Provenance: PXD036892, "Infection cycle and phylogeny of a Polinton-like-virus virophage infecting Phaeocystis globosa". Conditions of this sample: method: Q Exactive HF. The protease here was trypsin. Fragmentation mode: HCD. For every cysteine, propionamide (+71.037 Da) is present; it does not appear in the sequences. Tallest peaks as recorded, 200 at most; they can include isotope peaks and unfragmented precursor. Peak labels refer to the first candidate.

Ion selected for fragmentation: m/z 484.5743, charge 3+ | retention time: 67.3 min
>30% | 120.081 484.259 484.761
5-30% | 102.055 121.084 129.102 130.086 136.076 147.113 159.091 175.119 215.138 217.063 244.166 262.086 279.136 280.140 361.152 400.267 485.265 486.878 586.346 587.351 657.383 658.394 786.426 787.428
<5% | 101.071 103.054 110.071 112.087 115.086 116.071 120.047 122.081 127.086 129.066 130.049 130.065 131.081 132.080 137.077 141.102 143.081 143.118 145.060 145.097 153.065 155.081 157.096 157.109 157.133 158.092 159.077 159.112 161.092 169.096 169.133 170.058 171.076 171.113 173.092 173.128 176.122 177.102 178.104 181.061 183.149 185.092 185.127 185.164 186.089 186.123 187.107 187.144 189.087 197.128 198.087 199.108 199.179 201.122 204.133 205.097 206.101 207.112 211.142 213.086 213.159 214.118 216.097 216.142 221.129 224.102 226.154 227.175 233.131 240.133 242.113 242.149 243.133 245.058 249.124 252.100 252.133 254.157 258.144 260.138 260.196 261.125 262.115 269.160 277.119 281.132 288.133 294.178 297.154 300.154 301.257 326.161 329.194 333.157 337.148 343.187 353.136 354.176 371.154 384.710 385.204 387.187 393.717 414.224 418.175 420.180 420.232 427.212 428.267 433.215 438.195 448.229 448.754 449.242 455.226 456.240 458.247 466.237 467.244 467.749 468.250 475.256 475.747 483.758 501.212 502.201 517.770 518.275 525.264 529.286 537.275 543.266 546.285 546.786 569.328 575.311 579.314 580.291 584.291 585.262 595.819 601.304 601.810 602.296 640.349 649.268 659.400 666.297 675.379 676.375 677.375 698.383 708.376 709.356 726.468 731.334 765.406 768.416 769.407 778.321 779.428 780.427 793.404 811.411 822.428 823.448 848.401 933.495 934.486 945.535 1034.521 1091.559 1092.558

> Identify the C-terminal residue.
Lysine [K].

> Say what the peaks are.
E immonium	102.055
R-NH3 immonium	112.087
a1	120.047
F immonium	120.081
F immonium isotope	121.084
y1-H2O	129.102
y1-NH3	130.086
GT-CO internal	131.081
y1	147.113
VG internal	157.096
GT internal	159.077
W immonium	159.091
NV-CO internal	186.123
b2-CH4SO	198.087
NV internal	214.118
TF-CO internal	221.129
y2-H2O	226.154
VGT-H2O internal	240.133
y2	244.166
b2-NH3	245.058
TF internal	249.124
VGT internal	258.144
b2	262.086
FE internal	277.119
b3-CH4SO	297.154
y5++	329.194
a3	333.157
WR internal	343.187
b4-CH4SO	354.176
b3	361.152
y6-H2O++	384.710
y6-NH3++	385.204
y6++	393.717
y3	400.267
AWR internal	414.224
b4	418.175
b5-CH4SO	455.226
y7-H2O++	458.247
b5-H2O	501.212
b5-NH3	502.201
y8++	517.770
y8++ isotope	518.275
y9-H2O++	537.275
EAWR internal	543.266
y9++	546.285
y9++ isotope	546.786
y4	586.346
y4 isotope	587.351
y10++	595.819
b6-CH4SO	602.296
b6-NH3	649.268
y5	657.383
b6	666.297
b7-CH4SO	731.334
y6-H2O	768.416
y6-NH3	769.407
y6	786.426
y6 isotope	787.428
y7	933.495
y9	1091.559
y9 isotope	1092.558

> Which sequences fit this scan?
M(ox)NVGTFEAWRPK
Certainty: 99%

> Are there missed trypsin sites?
Zero missed sites.

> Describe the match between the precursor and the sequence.
Error in ppm: -1.1 (calculated m/z 484.5748).